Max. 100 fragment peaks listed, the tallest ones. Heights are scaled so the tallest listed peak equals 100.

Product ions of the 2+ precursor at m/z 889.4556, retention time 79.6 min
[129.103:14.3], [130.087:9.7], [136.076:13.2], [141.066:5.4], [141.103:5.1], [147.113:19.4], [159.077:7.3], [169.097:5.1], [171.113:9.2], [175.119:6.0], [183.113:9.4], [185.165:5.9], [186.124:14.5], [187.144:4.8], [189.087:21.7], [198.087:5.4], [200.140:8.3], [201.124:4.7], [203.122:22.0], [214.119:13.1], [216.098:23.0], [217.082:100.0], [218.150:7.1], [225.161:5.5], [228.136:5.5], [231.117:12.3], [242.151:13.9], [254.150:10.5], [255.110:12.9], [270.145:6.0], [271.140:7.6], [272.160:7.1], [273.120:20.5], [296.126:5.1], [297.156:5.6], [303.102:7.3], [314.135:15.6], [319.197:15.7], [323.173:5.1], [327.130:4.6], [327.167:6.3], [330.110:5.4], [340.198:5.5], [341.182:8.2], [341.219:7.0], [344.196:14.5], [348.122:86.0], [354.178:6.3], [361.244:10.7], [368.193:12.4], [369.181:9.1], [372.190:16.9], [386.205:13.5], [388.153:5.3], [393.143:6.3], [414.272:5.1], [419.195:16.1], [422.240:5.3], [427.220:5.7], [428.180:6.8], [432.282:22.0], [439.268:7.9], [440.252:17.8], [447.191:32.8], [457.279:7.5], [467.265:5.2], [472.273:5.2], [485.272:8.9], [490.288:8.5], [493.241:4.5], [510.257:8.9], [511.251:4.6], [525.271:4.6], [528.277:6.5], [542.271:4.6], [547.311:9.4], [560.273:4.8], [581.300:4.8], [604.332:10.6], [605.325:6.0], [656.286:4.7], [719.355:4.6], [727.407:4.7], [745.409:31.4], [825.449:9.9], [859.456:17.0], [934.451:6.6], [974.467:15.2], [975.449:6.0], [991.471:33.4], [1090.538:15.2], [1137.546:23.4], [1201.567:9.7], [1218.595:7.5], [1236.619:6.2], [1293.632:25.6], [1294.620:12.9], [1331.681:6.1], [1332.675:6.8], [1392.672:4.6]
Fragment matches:
| m/z | ion |
|---|---|
| 147.113 | y(1) |
| 218.150 | y(2) |
| 319.197 | y(3) |
| 432.282 | y(4) |
| 547.311 | y(5) |
| 745.409 | y(7) |
| 859.456 | y(8) |
| 974.467 | y(9) |
| 1137.546 | y(10) |
| 1236.619 | y(11) |
| 1293.632 | y(12) |
| 171.113 | b(2) |
| 272.160 | b(3) |
| 386.205 | b(4) |
| 485.272 | b(5) |
| 129.103 | y(1)-H2O |
| 130.087 | y(1)-NH3 |
| 200.140 | y(2)-H2O |
| 201.124 | y(2)-NH3 |
| 414.272 | y(4)-H2O |
| 727.407 | y(7)-H2O |
| 560.273 | y(10)-H2O++ |
| 1218.595 | y(11)-H2O |
| 254.150 | b(3)-H2O |
| 368.193 | b(4)-H2O |
| 369.181 | b(4)-NH3 |
| 467.265 | b(5)-H2O |
| 525.271 | b(6)-NH3 |
| 457.279 | a(5) |
| 255.110 | int GTN-H2O |
| 271.140 | int NVG |
| 273.120 | int GTN |
| 296.126 | int PTD-H2O |
| 314.135 | int PTD |
| 327.130 | int DNP |
| 372.190 | int GTNV |
| 393.143 | int YDN |
| 427.220 | int PTDL |
| 428.180 | int DNPT |
| 136.076 | imm(Y) |
Proposed peptide: IGTNVGVYDNPTDLTAK (99%)
PTMs: none
Theoretical neutral mass: 1776.8894 Da
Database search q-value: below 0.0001
Source protein: Formate dehydrogenase iron-sulfur subunit (fdoH, B4F0S3)
Location: 59-75
Species: Proteus mirabilis
Observed mass: 1776.897 Da
Likely co-fragmented peptide: SEMVIQVGTNDNETIK (2+), giving b(2) 217.082, b(3) 348.122, y(3) 361.244, b(4) 447.191, y(4) 490.288, y(5) 604.332, y(6) 719.355, y(8) 934.451, y(9) 991.471, y(10) 1090.538, y(12) 1331.681

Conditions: Species in the dataset: Candida albicans and Proteus mirabilis HI4320. Sample details: strain: HI4320; medium: KBM cell culture medium; treatment: none (unconditioned medium); time: 5 h. Digestion of the proteins employed trypsin. MS/MS acquired on Q Exactive HF.